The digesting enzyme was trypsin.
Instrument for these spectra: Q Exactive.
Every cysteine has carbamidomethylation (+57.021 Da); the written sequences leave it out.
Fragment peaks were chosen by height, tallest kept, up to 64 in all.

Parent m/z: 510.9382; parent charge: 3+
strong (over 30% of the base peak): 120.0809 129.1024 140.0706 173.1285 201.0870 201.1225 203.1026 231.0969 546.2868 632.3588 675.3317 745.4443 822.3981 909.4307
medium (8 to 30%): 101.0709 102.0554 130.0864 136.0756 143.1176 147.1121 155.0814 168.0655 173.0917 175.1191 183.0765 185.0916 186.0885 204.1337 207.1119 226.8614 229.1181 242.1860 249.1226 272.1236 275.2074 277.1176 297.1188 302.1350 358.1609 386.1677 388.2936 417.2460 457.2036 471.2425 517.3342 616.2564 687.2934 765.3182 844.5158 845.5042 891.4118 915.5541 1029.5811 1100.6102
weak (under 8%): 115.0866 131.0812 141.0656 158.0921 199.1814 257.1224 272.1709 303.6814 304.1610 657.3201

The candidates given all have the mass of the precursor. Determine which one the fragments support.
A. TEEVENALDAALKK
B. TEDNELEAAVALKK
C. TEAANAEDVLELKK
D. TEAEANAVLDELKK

Result: D, TEAEANAVLDELKK.

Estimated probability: 99%
Annotated peaks:
102.0554  Imm-E
129.1024  y1-H2O+
130.0864  y1-NH3+
147.1121  y1+
203.1026  a2+
231.0969  b2+
257.1224  int(ANA)
272.1236  int(AEA)
275.2074  y2+
302.1350  b3+
358.1609  int(LDE)
386.1677  int(AEAN)
388.2936  y3+
471.2425  int(LDEL)
517.3342  y4+
616.2564  b6+
632.3588  y5+
687.2934  b7+
745.4443  y6+
844.5158  y7+
915.5541  y8+
1029.5811  y9+